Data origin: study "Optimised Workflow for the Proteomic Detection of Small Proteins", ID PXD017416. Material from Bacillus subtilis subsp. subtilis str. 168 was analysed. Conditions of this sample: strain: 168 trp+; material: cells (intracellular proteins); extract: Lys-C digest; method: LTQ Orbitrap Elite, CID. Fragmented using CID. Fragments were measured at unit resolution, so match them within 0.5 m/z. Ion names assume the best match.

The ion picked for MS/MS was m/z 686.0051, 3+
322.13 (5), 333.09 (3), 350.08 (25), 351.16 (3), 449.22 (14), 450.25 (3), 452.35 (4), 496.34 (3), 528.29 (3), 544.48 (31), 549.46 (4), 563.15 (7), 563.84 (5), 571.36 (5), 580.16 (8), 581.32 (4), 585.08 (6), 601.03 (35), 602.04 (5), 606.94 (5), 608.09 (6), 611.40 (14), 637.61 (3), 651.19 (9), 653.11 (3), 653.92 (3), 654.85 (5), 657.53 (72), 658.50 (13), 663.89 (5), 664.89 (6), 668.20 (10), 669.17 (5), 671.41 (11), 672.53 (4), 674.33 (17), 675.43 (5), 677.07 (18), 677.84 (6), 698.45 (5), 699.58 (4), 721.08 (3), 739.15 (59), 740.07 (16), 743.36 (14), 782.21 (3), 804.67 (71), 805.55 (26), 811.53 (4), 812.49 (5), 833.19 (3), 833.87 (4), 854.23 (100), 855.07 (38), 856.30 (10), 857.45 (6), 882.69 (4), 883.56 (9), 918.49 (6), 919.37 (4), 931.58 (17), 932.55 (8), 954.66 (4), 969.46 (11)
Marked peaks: a2 322.13, b2 350.08, b2 13C 351.16, b3 449.22, b3 13C 450.25, y9²⁺ 544.48, b4 580.16, b4 13C 581.32, y10²⁺ 601.03, y11²⁺ 657.53, y12²⁺ 739.15, b5 743.36, y13²⁺ 804.67, y14²⁺ 854.23, y15²⁺ 918.49, y8 931.58, y8 13C 932.55, b7 969.46
Likeliest peptide: [Carbamidomethyl]-YEVMYIIRPNIDEESK
Posterior probability: 85%
Modified residues: carbamidomethylation on the N-terminus
Calculated monoisotopic mass: 2054.9983 Da
Precursor error: -2.3 ppm
Source protein: Small ribosomal subunit protein bS6 (rpsF, P21468)
Precursor neutral mass: 2054.993 Da
Residues the ladder does not order: P9-K16